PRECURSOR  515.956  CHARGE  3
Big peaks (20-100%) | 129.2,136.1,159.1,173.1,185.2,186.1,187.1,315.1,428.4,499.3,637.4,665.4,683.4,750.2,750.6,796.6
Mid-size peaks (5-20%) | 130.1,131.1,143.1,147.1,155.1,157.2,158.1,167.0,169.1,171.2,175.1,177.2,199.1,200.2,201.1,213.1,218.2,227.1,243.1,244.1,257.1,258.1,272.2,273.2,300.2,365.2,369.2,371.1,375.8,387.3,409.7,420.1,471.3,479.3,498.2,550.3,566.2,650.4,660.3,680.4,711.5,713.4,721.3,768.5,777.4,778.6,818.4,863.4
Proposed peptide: KDAIAPSILSANFAK 0.99
PTMs: none | Formula: C70H116N18O21 | Intensity explained: 42% | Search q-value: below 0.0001 | Organism: Prymnesium parvum | Residues whose order the peaks leave open: K1-D2, I4-A5, P6-S7
Annotation: y(6) 637.4, b(7) 683.4, b(8) 796.6, b(5) 499.3, y(1)-H2O 129.2, y(7) 750.6, b(3) 315.1, y(1) 147.1, b(2) 244.1, y(5) 550.3, y(2) 218.2, y(4) 479.3, y(3) 365.2, b(2)-NH3 227.1, a(5) 471.3, y(2)-NH3 201.1, y(7)++ 375.8

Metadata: This one is from Prymnesium parvum. Conditions of this sample: strain: 12B1; material: lyophilized cell pellet; extract: tryptic peptides (urea/SDS lysate). The digesting enzyme was trypsin. Measured on Orbitrap Fusion (HCD). The fragment scans are low resolution (about ±0.5 m/z).